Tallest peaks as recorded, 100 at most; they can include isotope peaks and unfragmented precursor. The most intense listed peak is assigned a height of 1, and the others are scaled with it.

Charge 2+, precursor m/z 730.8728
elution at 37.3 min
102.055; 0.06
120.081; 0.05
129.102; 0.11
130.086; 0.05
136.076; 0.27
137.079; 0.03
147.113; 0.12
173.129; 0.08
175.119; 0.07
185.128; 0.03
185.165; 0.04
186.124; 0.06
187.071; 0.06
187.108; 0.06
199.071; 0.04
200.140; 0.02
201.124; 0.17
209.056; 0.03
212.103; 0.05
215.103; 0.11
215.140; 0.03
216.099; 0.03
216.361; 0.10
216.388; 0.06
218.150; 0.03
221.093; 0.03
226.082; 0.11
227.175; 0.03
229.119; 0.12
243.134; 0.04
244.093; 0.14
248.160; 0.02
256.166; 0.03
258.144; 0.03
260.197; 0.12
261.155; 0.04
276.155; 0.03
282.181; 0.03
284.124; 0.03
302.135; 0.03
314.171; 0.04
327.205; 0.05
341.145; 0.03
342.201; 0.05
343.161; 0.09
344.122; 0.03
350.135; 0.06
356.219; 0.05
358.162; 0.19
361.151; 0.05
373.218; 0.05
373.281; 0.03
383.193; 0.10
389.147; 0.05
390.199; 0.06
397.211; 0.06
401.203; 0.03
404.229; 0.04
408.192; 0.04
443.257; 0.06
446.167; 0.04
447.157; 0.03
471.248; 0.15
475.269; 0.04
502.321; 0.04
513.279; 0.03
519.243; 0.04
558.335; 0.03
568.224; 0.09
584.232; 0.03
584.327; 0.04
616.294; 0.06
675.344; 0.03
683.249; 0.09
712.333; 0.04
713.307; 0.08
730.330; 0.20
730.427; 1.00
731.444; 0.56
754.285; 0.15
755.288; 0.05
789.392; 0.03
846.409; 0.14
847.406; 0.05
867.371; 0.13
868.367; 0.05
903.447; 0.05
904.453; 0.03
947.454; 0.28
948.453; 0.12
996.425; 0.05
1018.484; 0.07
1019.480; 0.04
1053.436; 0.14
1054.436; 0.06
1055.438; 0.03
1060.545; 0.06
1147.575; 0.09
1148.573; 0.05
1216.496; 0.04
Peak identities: {"175.119": "y_1", "373.218": "y_3", "675.344": "y_6", "789.392": "y_7", "846.409": "y_8", "947.454": "y_9", "1060.545": "y_10", "1147.575": "y_11", "215.103": "b_2", "314.171": "b_3", "401.203": "b_4", "383.193": "b_4-18", "187.108": "a_2", "847.406": "y_8 isotope", "948.453": "y_9 isotope", "1148.573": "y_11 isotope"}
Peptide candidates:
1. VDVSITGNSTNPTR (almost certain)
Molecular formula: C59H101N19O24
Calculated monoisotopic mass: 1459.7267 Da
Matched intensity: 16%
Bonds covered: 9 of 13
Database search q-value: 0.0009
Termini: one end was not made by the enzyme
Residues whose order the peaks leave open: V1-D2, S9-N11, P12-T13

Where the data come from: Digestion was done with trypsin. MS2 fragmentation method: HCD.